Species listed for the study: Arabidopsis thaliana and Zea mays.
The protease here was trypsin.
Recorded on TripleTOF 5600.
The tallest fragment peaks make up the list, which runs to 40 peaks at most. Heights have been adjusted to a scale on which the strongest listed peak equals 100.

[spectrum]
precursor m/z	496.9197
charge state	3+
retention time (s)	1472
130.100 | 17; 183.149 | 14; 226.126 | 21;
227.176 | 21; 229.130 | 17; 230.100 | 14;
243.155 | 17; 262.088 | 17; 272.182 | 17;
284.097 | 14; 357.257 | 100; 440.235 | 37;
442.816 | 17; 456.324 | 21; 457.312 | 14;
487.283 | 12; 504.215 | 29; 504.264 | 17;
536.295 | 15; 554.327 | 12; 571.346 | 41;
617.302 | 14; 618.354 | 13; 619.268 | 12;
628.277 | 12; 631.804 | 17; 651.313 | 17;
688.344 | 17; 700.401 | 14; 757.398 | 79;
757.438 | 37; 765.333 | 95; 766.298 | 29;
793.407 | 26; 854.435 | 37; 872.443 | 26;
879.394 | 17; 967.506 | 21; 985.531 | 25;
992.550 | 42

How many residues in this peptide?
The peptide is 14 residues long.

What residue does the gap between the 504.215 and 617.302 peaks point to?
The spacing comes out at 113.087. That corresponds to leucine or isoleucine (L/I), residue mass 113.084.

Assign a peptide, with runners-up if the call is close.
{"NKGGM[Oxidation]LDGEDVPLK": "99%"}

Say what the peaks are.
- 357.257: y3
- 456.324: y4
- 571.346: y5
- 700.401: y6
- 757.398: y7
- 872.443: y8
- 985.531: y9
- 243.155: b2
- 504.215: b5
- 617.302: b6
- 554.327: y5-NH3
- 854.435: y8-H2O
- 967.506: y9-H2O
- 226.126: b2-NH3
- 440.235: b5-CH4SO
- 272.182: a3
- 262.088: internal GGM[Oxidation]

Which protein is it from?
Integral membrane protein like (B6TQ82, Zea mays), residues 313 to 326; it is shared, with other genes numbering 3.

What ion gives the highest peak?
It is y3 at m/z 357.257: the last 3 residues (PLK), charge 1+.

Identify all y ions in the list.
y3, y4, y5, y6, y7, y8 and y9.